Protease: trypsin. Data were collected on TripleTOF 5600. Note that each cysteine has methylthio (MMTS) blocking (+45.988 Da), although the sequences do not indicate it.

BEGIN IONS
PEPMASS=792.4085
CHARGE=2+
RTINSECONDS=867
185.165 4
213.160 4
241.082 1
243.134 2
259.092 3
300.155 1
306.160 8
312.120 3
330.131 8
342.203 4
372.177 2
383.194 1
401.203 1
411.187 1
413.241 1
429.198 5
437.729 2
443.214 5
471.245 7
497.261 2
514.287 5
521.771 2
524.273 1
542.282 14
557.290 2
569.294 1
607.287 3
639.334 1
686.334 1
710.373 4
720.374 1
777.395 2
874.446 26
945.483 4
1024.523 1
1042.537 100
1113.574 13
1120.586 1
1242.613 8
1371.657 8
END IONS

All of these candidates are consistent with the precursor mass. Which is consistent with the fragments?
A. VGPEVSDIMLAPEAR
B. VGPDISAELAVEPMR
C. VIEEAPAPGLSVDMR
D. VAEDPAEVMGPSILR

Candidate C.

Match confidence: 0.99
Ion assignments: 185.165 a2, 213.160 b2, 241.082 internal-EE-H2O, 243.134 internal-IE, 259.092 internal-EE, 306.160 y2, 312.120 internal-EEA-H2O, 330.131 internal-EEA, 342.203 b3, 372.177 internal-IEE, 437.729 y8^2+, 443.214 internal-IEEA, 471.245 b4, 514.287 a5, 521.771 y10^2+, 524.273 b5-H2O, 542.282 b5, 557.290 y11^2+, 569.294 internal-PGLSVD, 607.287 y5, 639.334 b6, 686.334 y13^2+, 710.373 b7, 720.374 y6, 777.395 y7, 874.446 y8, 945.483 y9, 1024.523 y10-H2O, 1042.537 y10, 1113.574 y11, 1242.613 y12, 1371.657 y13